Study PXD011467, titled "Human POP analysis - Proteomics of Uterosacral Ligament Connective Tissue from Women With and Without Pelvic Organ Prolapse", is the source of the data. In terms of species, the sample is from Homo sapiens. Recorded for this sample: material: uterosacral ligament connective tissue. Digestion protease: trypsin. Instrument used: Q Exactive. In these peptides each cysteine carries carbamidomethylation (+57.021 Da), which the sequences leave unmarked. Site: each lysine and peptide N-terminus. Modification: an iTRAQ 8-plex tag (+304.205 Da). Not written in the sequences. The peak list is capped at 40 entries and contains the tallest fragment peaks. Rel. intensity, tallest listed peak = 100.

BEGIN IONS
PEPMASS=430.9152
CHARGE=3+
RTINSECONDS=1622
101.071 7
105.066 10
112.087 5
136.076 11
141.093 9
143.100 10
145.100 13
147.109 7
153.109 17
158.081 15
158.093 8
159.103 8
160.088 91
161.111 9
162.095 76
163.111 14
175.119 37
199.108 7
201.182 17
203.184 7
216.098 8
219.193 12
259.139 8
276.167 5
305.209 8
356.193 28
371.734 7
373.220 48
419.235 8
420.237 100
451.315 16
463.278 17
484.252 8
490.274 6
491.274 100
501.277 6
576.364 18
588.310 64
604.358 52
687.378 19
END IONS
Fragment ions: {"101.07": "Imm-Q", "112.09": "Imm-R-NH3", "158.09": "y1-NH3", "175.12": "y1", "199.11": "int PT", "216.10": "int SQ", "259.14": "y2-NH3", "276.17": "y2", "356.19": "y3-NH3", "373.22": "y3", "420.24": "b1", "463.28": "a2", "484.25": "y4-NH3", "491.27": "b2", "501.28": "y4", "576.36": "a3", "588.31": "y5", "604.36": "b3", "687.38": "y6"}
Best hit: DALVSQPTR
ID confidence: confident
Mods: only the fixed ones | Elemental formula: C48[13C]7H95N16[15N]O18 | Bonds covered: 8 of 8 | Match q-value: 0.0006 | Source protein: Collagen alpha-1(XIV) chain (COL14A1, Q05707) | Protein positions: 1267-1275 | Precursor neutral mass: 1289.724 Da